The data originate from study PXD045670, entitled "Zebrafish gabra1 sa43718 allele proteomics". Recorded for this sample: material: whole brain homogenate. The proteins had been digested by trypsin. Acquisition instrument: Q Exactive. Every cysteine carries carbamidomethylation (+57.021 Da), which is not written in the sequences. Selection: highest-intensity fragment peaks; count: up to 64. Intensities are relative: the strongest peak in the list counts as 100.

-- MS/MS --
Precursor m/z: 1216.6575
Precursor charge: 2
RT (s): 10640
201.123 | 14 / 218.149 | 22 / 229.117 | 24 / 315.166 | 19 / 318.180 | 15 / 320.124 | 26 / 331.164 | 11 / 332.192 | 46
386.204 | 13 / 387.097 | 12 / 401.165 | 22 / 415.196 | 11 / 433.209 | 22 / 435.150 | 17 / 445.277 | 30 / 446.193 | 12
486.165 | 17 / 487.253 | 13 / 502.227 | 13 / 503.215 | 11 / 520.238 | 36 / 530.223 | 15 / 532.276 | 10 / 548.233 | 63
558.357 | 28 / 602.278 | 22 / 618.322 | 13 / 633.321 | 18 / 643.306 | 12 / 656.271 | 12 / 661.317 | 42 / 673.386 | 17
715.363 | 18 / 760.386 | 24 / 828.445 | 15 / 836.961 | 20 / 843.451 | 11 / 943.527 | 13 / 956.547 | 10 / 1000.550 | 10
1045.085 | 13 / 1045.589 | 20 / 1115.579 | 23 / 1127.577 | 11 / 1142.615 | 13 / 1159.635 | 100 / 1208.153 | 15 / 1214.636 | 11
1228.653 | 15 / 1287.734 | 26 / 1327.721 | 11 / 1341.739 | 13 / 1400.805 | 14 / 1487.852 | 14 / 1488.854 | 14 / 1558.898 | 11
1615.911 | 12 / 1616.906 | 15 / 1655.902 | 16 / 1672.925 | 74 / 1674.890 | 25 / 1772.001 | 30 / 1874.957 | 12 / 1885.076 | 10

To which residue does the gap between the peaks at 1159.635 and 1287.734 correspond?
It works out to 128.099, which fits lysine (K) (residue mass 128.095).

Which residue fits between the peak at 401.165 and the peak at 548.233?
Gap of 147.068 observed, consistent with residue mass 147.068 for phenylalanine (F).

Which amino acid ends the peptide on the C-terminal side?
Lysine (K).

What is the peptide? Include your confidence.
DLDGFLVGGASLKPEFIDIINAK
Est. probability: 99%

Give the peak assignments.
{"201.123": "a2", "218.149": "y2", "229.117": "b2", "315.166": "y3-NH3", "318.180": "internal-GFL", "320.124": "internal-DGF", "332.192": "y3", "401.165": "b4", "433.209": "internal-LDGF", "445.277": "y4", "487.253": "internal-PEFI", "520.238": "a5", "530.223": "b5-H2O", "548.233": "b5", "558.357": "y5", "602.278": "internal-PEFID", "633.321": "a6", "643.306": "b6-H2O", "661.317": "b6", "673.386": "y6", "715.363": "internal-PEFIDI", "760.386": "b7", "828.445": "y16-NH3^2+", "836.961": "y16^2+", "1045.085": "y20^2+", "1045.589": "y20^2+ isotope", "1127.577": "b12-H2O", "1142.615": "y10-NH3", "1159.635": "y10", "1208.153": "precursor-NH3^2+", "1287.734": "y11", "1400.805": "y12", "1487.852": "y13", "1488.854": "y13 isotope", "1558.898": "y14", "1615.911": "y15", "1616.906": "y15 isotope", "1655.902": "y16-NH3", "1672.925": "y16", "1772.001": "y17", "1874.957": "b18", "1885.076": "y18"}

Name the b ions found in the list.
b2, b4, b5, b6, b7 and b18.

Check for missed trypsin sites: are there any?
Zero.

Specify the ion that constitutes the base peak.
What appears at m/z 1159.635 is y10, namely the last 10 residues (PEFIDIINAK), charge 1+.